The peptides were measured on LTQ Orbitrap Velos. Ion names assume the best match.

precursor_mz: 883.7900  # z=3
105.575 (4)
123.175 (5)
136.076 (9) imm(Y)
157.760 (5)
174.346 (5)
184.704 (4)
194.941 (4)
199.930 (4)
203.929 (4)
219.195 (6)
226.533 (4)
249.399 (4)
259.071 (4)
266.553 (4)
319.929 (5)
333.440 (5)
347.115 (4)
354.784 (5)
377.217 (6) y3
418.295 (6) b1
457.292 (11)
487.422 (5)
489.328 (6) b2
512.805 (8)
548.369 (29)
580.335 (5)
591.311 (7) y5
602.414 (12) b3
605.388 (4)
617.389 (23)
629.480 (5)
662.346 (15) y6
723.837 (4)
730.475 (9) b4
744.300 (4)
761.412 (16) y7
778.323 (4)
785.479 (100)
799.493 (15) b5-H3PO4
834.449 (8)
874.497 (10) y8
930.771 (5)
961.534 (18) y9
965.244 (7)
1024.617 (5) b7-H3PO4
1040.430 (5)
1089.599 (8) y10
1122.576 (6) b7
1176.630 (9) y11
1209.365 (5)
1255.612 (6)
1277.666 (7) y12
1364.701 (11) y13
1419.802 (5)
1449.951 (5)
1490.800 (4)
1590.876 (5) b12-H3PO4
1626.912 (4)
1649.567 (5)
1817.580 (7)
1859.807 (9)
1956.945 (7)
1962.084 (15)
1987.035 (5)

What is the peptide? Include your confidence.
1. (itraq8)-LALQS(ph)PQYSTSQSLVAVDTTR, 0.99